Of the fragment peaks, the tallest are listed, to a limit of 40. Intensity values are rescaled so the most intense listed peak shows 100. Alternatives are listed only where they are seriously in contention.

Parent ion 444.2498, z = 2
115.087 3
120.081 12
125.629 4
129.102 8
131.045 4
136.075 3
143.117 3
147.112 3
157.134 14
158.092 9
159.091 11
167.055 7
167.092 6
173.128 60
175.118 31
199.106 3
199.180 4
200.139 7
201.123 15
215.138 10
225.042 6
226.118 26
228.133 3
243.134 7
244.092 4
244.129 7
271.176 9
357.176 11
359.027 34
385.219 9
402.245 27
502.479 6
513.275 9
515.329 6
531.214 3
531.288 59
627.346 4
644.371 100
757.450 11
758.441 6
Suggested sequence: KDELVQR [moderate] / KDNELIR [very weak]
Different peptides fit this precursor.
Neutral mass: 886.485 Da
Annotated peaks for the first candidate: [(175.118, "y1"), (402.245, "y3"), (515.329, "y4"), (644.371, "y5"), (244.129, "b2"), (158.092, "y1-NH3"), (385.219, "y3-NH3"), (627.346, "y5-NH3"), (226.118, "b2-H2O")]

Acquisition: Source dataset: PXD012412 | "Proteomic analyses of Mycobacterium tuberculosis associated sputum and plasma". Organisms in this study: Mycobacterium tuberculosis and Homo sapiens. Sample details: extract: FASP tryptic digest. Cleaved with trypsin. The spectra come from Q Exactive, and fragmentation was by HCD.